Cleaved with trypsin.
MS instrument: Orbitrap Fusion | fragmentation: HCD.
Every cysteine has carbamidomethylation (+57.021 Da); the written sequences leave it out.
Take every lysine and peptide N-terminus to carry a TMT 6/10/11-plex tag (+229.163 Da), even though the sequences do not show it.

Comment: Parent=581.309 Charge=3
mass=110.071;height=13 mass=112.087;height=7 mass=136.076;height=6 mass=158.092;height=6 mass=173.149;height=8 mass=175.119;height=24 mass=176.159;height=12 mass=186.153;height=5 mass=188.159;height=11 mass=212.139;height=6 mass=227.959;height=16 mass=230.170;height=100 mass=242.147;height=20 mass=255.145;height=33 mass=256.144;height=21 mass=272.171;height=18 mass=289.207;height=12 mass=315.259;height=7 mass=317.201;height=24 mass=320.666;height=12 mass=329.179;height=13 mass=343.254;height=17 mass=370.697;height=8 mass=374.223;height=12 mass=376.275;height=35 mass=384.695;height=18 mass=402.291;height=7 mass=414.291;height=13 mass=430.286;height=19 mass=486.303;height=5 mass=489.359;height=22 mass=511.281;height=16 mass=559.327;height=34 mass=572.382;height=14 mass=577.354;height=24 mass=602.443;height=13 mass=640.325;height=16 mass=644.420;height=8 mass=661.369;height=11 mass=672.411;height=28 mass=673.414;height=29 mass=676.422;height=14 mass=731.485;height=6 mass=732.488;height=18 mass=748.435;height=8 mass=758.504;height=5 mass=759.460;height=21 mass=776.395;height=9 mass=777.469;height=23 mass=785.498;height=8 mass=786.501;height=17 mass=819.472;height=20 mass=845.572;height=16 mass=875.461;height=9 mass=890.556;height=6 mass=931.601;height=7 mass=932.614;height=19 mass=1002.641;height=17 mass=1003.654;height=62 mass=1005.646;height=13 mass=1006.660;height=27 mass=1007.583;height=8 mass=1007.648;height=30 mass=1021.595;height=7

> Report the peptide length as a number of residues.
The peptide is 13 residues long.

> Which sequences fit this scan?
  SGHEQVVDMLLER, 99%

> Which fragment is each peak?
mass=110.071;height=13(immonium H) mass=112.087;height=7(immonium R-NH3) mass=136.076;height=6(unknown) mass=158.092;height=6(y1-NH3) mass=173.149;height=8(unknown) mass=175.119;height=24(y1) mass=176.159;height=12(unknown) mass=186.153;height=5(unknown) mass=188.159;height=11(unknown) mass=212.139;height=6(unknown) mass=227.959;height=16(unknown) mass=230.170;height=100(whole tag) mass=242.147;height=20(unknown) mass=255.145;height=33(unknown) mass=256.144;height=21(b3^2+) mass=272.171;height=18(unknown) mass=289.207;height=12(a1) mass=315.259;height=7(unknown) mass=317.201;height=24(b1) mass=320.666;height=12(b4^2+) mass=329.179;height=13(unknown) mass=343.254;height=17(unknown) mass=370.697;height=8(unknown) mass=374.223;height=12(b2) mass=376.275;height=35(unknown) mass=384.695;height=18(b5^2+) mass=402.291;height=7(unknown) mass=414.291;height=13(unknown) mass=430.286;height=19(unknown) mass=486.303;height=5(unknown) mass=489.359;height=22(unknown) mass=511.281;height=16(b3) mass=559.327;height=34(unknown) mass=572.382;height=14(unknown) mass=577.354;height=24(unknown) mass=602.443;height=13(unknown) mass=640.325;height=16(b4) mass=644.420;height=8(unknown) mass=661.369;height=11(y5) mass=672.411;height=28(unknown) mass=673.414;height=29(unknown) mass=676.422;height=14(unknown) mass=731.485;height=6(unknown) mass=732.488;height=18(unknown) mass=748.435;height=8(unknown) mass=758.504;height=5(unknown) mass=759.460;height=21(unknown) mass=776.395;height=9(y6) mass=777.469;height=23(unknown) mass=785.498;height=8(unknown) mass=786.501;height=17(unknown) mass=819.472;height=20(unknown) mass=845.572;height=16(unknown) mass=875.461;height=9(y7) mass=890.556;height=6(unknown) mass=931.601;height=7(unknown) mass=932.614;height=19(unknown) mass=1002.641;height=17(unknown) mass=1003.654;height=62(unknown) mass=1005.646;height=13(unknown) mass=1006.660;height=27(unknown) mass=1007.583;height=8(unknown) mass=1007.648;height=30(unknown) mass=1021.595;height=7(unknown)

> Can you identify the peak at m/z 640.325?
m/z 640.325, ion b4, the first 4 residues (SGHE), charge 1+.

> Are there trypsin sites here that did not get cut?
No missed cleavages.

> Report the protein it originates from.
Ankyrin 2, isoform U (Ank2, M9MRX4), residues 281 to 293 (not unique: other genes encoding it, 1).

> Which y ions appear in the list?
y1, y5, y6 and y7.